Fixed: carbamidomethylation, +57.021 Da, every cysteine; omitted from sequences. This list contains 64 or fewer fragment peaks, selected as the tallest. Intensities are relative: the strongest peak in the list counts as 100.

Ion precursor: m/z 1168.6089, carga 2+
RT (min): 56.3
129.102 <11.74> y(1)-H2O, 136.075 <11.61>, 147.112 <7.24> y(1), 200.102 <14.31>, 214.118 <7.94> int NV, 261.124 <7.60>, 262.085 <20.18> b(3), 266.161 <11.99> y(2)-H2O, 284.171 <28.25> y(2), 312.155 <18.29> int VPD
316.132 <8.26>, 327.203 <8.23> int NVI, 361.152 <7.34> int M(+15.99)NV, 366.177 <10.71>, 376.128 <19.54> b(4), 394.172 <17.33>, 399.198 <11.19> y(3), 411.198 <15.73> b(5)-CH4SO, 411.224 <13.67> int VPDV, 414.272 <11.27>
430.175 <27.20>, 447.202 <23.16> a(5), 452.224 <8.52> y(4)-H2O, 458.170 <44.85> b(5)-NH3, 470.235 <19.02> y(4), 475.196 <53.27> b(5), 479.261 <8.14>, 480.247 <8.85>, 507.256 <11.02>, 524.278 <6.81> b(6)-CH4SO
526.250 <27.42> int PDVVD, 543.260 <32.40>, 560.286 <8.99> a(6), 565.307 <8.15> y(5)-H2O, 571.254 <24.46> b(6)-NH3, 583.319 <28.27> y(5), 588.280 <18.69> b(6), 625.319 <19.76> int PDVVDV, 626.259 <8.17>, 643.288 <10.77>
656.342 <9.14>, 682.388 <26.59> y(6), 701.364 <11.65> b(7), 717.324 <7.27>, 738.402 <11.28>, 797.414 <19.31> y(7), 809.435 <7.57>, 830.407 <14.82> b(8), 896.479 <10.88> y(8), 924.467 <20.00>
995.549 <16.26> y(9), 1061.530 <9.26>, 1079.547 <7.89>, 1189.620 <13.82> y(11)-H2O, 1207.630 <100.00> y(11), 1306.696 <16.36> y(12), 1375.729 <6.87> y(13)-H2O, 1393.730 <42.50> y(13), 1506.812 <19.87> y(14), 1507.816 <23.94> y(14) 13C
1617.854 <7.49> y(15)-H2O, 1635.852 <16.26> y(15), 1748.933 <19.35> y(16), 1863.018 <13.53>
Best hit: GGM(+15.99)NVILEISVPDVVDVLADHK (confidence 99%)
Calculated mass: 2335.2093 Da | Precursor error: -2.6 ppm | Bond coverage: 18 of 21 | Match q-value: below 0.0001 | Residues the ladder does not order: G1-M3, P12-D13

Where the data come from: In terms of species, the sample is from Prevotella intermedia ATCC 25611 = DSM 20706. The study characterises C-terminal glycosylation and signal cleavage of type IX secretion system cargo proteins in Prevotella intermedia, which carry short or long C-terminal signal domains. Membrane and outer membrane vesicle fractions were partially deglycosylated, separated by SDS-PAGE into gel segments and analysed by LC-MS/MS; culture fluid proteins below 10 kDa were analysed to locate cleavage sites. Sample conditions: strain: ATCC 25611; medium: brain-heart infusion and tryptic soy broth with hemin, vitamin K and cysteine; time: 24 h growth. The digest was prepared with trypsin. These spectra were measured on Orbitrap Fusion Lumos.